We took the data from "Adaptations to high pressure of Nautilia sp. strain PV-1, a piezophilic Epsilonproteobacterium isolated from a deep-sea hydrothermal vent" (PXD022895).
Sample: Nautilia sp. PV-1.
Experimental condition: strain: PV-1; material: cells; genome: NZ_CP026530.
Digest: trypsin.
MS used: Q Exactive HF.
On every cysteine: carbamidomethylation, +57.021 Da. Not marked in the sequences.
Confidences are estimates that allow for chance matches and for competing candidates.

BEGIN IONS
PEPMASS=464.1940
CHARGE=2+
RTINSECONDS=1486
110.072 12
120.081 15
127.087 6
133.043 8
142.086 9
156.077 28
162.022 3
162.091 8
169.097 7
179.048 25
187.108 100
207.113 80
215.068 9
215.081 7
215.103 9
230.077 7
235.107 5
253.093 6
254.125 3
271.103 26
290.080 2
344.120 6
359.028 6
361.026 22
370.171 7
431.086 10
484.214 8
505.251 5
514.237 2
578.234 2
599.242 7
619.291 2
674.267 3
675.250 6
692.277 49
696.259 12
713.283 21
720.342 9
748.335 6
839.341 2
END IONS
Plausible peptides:
#1 DVNDNVDH (99%)
PTMs: none | Chemical formula: C36H54N12O17 | Monoisotopic mass: 926.3730 Da | Precursor error: +0.5 ppm | Precursor neutral mass: 926.373 Da
Annotation:
* 187.11 = a2
* 156.08 = y1
* 271.10 = y2
* 713.28 = y6
* 696.26 = y6-NH3
* 110.07 = imm(H)
* 215.10 = b2
* 484.21 = y4
* 230.08 = int ND
* 599.24 = y5
* 370.17 = y3
* 253.09 = y2-H2O
* 344.12 = int NDN